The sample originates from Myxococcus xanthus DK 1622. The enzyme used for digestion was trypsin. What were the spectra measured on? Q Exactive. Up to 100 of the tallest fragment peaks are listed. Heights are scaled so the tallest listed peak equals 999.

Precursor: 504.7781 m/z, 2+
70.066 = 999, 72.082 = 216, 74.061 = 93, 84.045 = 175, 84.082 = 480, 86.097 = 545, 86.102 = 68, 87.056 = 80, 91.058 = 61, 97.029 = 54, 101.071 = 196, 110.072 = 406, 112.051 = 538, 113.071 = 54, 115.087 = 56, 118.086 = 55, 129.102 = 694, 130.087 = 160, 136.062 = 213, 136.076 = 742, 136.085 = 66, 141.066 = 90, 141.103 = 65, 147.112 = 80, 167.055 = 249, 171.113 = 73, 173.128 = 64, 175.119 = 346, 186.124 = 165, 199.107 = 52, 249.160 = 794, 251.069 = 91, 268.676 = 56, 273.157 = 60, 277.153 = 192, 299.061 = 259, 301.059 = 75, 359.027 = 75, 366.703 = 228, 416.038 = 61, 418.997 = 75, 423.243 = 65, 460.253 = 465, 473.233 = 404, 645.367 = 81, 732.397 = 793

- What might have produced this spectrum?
  YISGKPSTR
Chance of being right: 0.99

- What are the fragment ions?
  175.119,y1
460.253,y4
645.367,y6
732.397,y7
366.703,y7++
423.243,y8++
277.153,b2
249.160,a2
186.124,int. GK
273.157,int. SGK
70.066,P immonium
74.061,T immonium
84.082,K-NH3 immonium
86.097,L/I immonium
136.076,Y immonium

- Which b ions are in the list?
  b2.